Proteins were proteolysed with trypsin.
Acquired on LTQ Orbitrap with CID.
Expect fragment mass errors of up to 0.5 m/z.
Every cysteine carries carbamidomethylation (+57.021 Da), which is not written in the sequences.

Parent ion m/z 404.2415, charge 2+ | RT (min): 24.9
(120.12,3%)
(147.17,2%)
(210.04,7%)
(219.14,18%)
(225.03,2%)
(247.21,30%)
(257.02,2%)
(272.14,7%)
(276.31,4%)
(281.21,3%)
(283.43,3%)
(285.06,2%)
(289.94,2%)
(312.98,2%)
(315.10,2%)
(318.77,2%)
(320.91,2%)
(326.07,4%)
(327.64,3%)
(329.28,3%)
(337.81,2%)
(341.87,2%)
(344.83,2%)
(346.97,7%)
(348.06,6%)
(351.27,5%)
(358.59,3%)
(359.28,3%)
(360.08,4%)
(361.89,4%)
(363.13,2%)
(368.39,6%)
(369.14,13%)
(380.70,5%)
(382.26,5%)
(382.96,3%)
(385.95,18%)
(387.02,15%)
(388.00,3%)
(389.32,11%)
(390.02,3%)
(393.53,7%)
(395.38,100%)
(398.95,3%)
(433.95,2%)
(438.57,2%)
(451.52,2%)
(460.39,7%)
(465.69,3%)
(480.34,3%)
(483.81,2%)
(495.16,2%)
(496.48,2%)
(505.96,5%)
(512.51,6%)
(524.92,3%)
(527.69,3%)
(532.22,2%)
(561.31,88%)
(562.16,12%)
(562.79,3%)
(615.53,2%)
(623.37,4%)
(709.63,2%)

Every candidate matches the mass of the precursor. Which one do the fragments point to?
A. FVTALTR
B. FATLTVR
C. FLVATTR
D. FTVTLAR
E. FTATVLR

A, i.e. FVTALTR. The b and y ion matches total 8 for A, 1 for B, 4 for C, 4 for D and 1 for E.

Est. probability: 85%
What each peak is: 395.38: parent-18^2, 561.31: y5, 247.21: b2, 219.14: a2, 562.16: y5 isotope, 389.32: y3, 460.39: y4, 276.31: y2